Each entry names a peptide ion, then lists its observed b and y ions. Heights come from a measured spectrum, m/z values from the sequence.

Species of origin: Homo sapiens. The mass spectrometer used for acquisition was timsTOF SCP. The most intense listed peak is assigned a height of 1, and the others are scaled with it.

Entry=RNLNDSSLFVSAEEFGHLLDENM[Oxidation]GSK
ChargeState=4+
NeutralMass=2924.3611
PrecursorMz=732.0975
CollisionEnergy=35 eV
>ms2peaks
890.3964 / 1.00 y16++
1013.4648 / 0.82 y18++
613.3052 / 0.78 b5
900.4534 / 0.68 b8
787.3693 / 0.49 b7
700.3373 / 0.48 b6
438.2017 / 0.40 y4

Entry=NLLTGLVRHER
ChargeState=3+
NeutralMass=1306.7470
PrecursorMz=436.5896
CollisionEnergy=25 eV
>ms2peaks
540.8173 / 1.00 y9++
484.2752 / 0.50 y8++
405.2407 / 0.42 y6++
299.1644 / 0.36 y4++
433.7514 / 0.30 y7++
441.2205 / 0.26 y3
597.3593 / 0.25 y10++
967.5432 / 0.22 y8
228.1343 / 0.20 b2
341.2183 / 0.16 b3
442.2660 / 0.16 b4
597.3216 / 0.14 y4
1080.6272 / 0.13 y9
809.4741 / 0.04 y6

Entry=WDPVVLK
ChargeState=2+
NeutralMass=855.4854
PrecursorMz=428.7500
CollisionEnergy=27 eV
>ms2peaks
670.4134 / 1.00 y6
555.3865 / 0.50 y5
359.2653 / 0.33 y3
302.1135 / 0.30 b2
458.3337 / 0.27 y4
260.1969 / 0.15 y2
399.1663 / 0.11 b3

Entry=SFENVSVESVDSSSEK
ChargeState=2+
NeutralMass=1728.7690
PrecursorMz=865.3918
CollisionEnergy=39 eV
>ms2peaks
478.1932 / 1.00 b4
652.2784 / 0.78 y6
235.1077 / 0.76 b2
364.1503 / 0.61 b3
967.4214 / 0.52 y9
450.2195 / 0.50 y4
577.2617 / 0.50 b5
838.3788 / 0.48 y8
363.1874 / 0.43 y3
763.3621 / 0.43 b7
664.2937 / 0.41 b6
1366.6333 / 0.41 y13
537.2515 / 0.35 y5
1153.5219 / 0.32 y11
1252.5903 / 0.31 y12
751.3469 / 0.28 y7
979.4367 / 0.26 b9
1066.4899 / 0.25 y10
1495.6758 / 0.25 y14
892.4047 / 0.18 b8

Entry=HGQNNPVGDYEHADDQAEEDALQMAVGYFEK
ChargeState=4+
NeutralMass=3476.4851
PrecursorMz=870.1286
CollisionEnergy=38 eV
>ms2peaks
1111.4363 / 1.00 b20++
710.3054 / 0.98 b13++
889.3617 / 0.92 b16++
276.1197 / 0.83 b5++
551.2321 / 0.74 b5
1146.9548 / 0.72 b21++
1053.9229 / 0.69 b19++
944.4546 / 0.69 y8
813.4141 / 0.67 y7
1072.5132 / 0.48 y9
643.3086 / 0.44 y5
586.2872 / 0.41 y4
742.3770 / 0.36 y6
919.4017 / 0.35 b9
423.2238 / 0.34 y3
924.8802 / 0.31 b17++
1133.9996 / 0.07 y20++

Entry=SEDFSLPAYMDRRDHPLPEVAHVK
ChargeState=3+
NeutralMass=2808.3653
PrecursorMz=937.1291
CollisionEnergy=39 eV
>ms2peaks
495.2926 / 1.00 y9++
1066.0469 / 0.71 y18++
479.1772 / 0.63 b4
383.2401 / 0.61 y3
553.3456 / 0.57 y5
1178.5549 / 0.56 b20++
454.2773 / 0.54 y4
784.8618 / 0.51 b13++
1126.6367 / 0.50 y10
566.2093 / 0.35 b5
842.3752 / 0.14 b14++
847.3832 / 0.07 b8
982.0020 / 0.07 y16++

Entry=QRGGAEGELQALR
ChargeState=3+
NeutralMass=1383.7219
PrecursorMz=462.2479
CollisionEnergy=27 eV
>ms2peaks
487.2987 / 1.00 y4
513.7518 / 0.47 b10++
470.2470 / 0.43 b5
300.1484 / 0.34 b6++
600.3828 / 0.33 y5
785.3536 / 0.33 b8
898.4377 / 0.28 b9
399.2099 / 0.27 b4
359.2401 / 0.25 y3
599.2896 / 0.24 b6
288.2030 / 0.23 y2
656.3110 / 0.22 b7
786.4468 / 0.19 y7
729.4254 / 0.17 y6